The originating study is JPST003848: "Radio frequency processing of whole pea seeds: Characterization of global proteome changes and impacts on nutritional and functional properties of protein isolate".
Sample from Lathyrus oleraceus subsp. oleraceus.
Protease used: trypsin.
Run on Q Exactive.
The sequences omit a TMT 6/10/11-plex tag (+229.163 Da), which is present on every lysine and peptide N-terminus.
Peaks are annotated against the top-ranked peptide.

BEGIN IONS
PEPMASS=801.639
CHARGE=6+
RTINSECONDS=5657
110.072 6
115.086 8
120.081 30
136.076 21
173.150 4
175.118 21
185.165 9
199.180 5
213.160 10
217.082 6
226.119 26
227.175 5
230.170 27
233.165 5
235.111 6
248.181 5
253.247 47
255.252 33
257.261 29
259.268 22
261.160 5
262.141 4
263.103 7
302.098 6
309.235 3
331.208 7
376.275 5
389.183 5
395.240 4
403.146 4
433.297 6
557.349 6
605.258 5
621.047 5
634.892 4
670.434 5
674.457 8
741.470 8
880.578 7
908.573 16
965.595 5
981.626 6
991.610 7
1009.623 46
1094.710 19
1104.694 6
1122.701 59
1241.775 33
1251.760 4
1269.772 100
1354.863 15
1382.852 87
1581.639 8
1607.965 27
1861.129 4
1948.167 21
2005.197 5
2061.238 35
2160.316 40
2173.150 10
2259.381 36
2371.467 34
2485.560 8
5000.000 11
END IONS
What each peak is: 175.118 y1, 1861.129 y13, 621.047 y13^3, 1948.167 y14, 2061.238 y15, 2160.316 y16, 2259.381 y17, 2485.560 y19, 674.457 b2, 908.573 b4, 1009.623 b5, 1122.701 b6, 1269.772 b7, 1382.852 b8, 1607.965 b10, 2173.150 b15, 991.610 b5-H2O, 1104.694 b6-H2O, 1251.760 b7-H2O, 880.578 a4, 981.626 a5, 1094.710 a6, 1241.775 a7, 1354.863 a8, 185.165 internal LV-CO, 199.180 internal IL-CO, 213.160 internal LV, 217.082 internal TD, 226.119 internal PQ, 227.175 internal IL, 233.165 internal LF-CO, 261.160 internal LF, 263.103 internal DF, 302.098 internal DAD, 389.183 internal PQY, 403.146 internal TDAD, 605.258 internal PQYTD, 110.072 imm(H), 120.081 imm(F), 136.076 imm(Y), 230.170 whole tag
Likeliest peptide: SKPHTLFLPQYTDADFILVVLSGKATLTVLKSNDR
Confidence: 0.90
Other contenders: none found
Elemental formula: C210[13C]16H367N49[15N]4O60
Matched intensity: 75%
Neutral mass: 4803.790 Da